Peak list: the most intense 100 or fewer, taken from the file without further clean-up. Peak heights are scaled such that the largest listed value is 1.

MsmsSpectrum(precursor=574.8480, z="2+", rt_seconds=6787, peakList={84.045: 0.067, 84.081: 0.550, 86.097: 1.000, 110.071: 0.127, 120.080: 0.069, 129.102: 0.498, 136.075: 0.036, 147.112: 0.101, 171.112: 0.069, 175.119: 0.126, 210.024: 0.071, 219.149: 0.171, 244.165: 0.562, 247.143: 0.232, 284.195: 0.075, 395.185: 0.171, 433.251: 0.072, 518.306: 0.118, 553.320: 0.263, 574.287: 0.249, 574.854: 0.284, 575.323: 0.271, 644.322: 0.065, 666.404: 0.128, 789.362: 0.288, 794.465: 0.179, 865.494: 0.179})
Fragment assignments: 175.119 = y1, 553.320 = y4, 666.404 = y5, 794.465 = y6, 865.494 = y7, 433.251 = y7^2+, 518.306 = y9^2+, 171.112 = b2, 284.195 = b3, 84.045 = immonium Q-NH3, 86.097 = immonium L/I, 110.071 = immonium H
Possible sequences: {"LGLAQLHQLR": "99%"}
PTMs: none
Chemical formula: C51H89N17O13
Calculated mass: 1147.6826 Da
Precursor error: -1.0 ppm
Backbone bonds with an ion: 7 of 9
Precursor neutral mass: 1147.681 Da
Residues the ladder does not order: H7-L9

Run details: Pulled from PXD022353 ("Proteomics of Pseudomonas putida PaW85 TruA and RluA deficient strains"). Organism: Pseudomonas putida KT2440. Experimental condition: strain: PaW85 (KT2440 isogenic); material: whole cells; genotype: rluA deletion; medium: M9 glucose + casamino acids; time: mid-log phase. The proteins underwent trypsin digestion. Acquisition was done on LTQ Orbitrap XL.